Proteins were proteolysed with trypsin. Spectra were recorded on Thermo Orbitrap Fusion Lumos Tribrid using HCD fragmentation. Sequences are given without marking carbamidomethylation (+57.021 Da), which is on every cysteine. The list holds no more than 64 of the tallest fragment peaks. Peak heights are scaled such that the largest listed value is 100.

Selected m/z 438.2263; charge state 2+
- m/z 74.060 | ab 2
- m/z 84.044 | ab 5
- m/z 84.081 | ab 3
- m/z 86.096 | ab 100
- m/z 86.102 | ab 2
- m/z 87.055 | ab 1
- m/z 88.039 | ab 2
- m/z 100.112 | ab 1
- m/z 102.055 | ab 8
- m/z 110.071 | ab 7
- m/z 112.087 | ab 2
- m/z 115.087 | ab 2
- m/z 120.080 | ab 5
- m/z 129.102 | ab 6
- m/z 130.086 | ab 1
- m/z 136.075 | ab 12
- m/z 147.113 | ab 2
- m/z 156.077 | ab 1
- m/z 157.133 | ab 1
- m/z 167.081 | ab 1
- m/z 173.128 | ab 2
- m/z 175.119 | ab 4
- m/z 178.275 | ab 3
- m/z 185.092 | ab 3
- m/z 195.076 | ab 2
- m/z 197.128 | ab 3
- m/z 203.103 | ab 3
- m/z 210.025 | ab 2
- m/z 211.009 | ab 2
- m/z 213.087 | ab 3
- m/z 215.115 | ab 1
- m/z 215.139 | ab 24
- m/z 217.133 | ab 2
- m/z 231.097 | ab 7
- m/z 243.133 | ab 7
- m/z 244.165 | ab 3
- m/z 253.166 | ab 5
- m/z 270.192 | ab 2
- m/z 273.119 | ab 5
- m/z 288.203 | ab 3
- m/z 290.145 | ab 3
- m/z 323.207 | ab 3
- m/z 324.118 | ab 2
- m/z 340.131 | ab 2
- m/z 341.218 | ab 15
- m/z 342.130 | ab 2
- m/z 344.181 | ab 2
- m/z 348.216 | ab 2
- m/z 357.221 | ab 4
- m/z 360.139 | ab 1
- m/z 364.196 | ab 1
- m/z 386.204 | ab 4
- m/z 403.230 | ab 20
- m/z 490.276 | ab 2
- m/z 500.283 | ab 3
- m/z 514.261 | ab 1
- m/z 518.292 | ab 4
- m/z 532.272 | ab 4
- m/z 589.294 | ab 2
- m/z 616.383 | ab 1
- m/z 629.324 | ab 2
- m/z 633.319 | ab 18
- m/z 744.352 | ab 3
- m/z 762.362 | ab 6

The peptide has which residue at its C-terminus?
D, aspartate.

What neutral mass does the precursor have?
The expression (m/z − 1.00728) × 2 evaluates to 874.438 Da.

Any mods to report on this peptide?
No modification to report.

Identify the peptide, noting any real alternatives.
IETELRD
Confidence: high

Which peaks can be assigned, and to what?
imm(L/I) 86.096
a2 215.139
y3 403.230
y5 633.319
imm(E) 102.055
b2 243.133
ET internal 231.097
y6 762.362
imm(E-H2O) 84.044
y2-NH3 273.119
y3-NH3 386.204
y4 532.272
y2 290.145
ET-CO internal 203.103
y6-H2O 744.352
ET-H2O internal 213.087
TELR internal 500.283
LR internal 270.192
ETE-H2O internal 342.130
imm(T) 74.060
imm(D) 88.039
imm(R-NH3) 112.087
b3 344.181
ETE internal 360.139
y4-H2O 514.261

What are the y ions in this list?
y2, y3, y4, y5 and y6.

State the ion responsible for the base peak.
For m/z 86.096, the assignment is imm(L/I): the immonium ion of leucine or isoleucine.

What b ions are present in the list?
b2 and b3.

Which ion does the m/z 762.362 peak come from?
m/z 762.362 = y6; the last 6 residues (ETELRD), charge 1+.